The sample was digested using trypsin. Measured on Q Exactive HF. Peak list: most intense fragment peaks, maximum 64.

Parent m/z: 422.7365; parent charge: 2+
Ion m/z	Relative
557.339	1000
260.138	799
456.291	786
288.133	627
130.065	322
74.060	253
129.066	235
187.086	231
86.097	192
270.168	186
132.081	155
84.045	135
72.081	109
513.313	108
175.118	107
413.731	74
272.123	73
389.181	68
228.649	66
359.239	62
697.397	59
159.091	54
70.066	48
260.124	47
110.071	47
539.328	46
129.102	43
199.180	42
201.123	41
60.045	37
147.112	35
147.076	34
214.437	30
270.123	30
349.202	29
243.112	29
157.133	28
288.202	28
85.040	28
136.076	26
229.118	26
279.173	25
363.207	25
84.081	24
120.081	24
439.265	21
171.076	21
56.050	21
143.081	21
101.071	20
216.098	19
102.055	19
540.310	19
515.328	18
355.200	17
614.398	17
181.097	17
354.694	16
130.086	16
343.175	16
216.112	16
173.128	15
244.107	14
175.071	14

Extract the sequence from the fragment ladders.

The precursor appears at m/z 422.7365 with charge 2+; its neutral mass is 843.458 Da.

y-ion ladder, read starting at the C-terminus, from H2O plus a proton (19.018):
y1 175.118: +156.100 = R
y2 288.202: +113.084 = L/I
y3 359.239: +71.037 = A
y4 456.291: +97.052 = P
y5 557.339: +101.048 = T
From the last y ion up to MH+: 287.13 = a gap (could be M + R, or T + W, in either order)

Start at 1.007 (a proton) and follow the b series from the N-terminus:
b2 288.133: +287.126 = a gap (could be M + R, or T + W, in either order)
b3 389.181: +101.048 = T

These steps get as far as [gap 287.126]TPALR, leaving the gaps open. Each L may be isoleucine.

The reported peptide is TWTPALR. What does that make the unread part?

287.126 Da is TW, whose residues add up to 287.127.
Total: 843.460 Da calculated, 843.458 Da from the precursor.

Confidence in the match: 99%
Matched peaks:
mz,ion
175.118,y_1
288.202,y_2
359.239,y_3
456.291,y_4
228.649,y_4²⁺
557.339,y_5
279.173,y_5²⁺
288.133,b_2
389.181,b_3
439.265,y_4-NH3
539.328,y_5-H2O
540.310,y_5-NH3
270.168,y_5-H2O²⁺
363.207,y_6-H2O²⁺
270.123,b_2-H2O
74.060,a_1
260.138,a_2
413.731,precursor-H2O²⁺
70.066,P immonium
86.097,L/I immonium
159.091,W immonium